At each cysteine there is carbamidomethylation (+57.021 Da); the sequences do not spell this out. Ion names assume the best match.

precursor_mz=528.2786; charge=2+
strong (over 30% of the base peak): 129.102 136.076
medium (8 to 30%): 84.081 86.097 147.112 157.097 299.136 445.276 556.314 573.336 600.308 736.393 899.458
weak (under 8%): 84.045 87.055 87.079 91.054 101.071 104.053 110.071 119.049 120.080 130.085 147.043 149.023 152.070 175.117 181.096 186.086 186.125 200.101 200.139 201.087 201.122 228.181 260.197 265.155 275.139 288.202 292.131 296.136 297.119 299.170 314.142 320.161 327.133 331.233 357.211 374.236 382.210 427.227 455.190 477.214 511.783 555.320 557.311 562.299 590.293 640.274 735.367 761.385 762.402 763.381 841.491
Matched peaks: 147.112 -> y1 +K | 260.197 -> y2 +I | 374.236 -> y3 +N | 445.276 -> y4 +A | 573.336 -> y5 +Q | 736.393 -> y6 +Y | 899.458 -> y7 +Y | 157.097 -> b2 +GV | 320.161 -> b3 +Y | 130.085 -> y1-NH3 | 357.211 -> y3-NH3 | 556.314 -> y5-NH3 | 129.102 -> a2 | 186.086 -> internal-AN | 200.101 -> internal-QA | 292.131 -> internal-YQ | 299.136 -> internal-YY-CO | 299.170 -> internal-ANI | 327.133 -> internal-YY | 427.227 -> internal-QANI | 455.190 -> internal-YYQ | 84.045 -> imm(Q-NH3) | 84.081 -> imm(K-NH3) | 86.097 -> imm(L/I) | 87.055 -> imm(N) | 101.071 -> imm(Q) | 136.076 -> imm(Y)
Putative peptide: GVYYQANIK (prob. 99%)
Elemental formula: C49H74N12O14
Monoisotopic mass: 1054.5447 Da
Precursor error: -2.0 ppm
Share of listed intensity explained: 79%
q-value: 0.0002
Protein: Pescadillo homolog (NOP7, P53261)
Species: Saccharomyces cerevisiae
Order not fixed by the main ion series: G1-V2

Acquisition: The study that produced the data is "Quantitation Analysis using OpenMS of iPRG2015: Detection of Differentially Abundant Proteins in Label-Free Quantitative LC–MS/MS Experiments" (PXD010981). The sample comes from Saccharomyces cerevisiae. The sample: strain: S288c (ATCC 204508); material: tryptic digest of whole cells with spiked-in protein digests; spike-in mixture: sample 1. Cleavage enzyme: trypsin. Instrument: Q Exactive; fragmentation: HCD.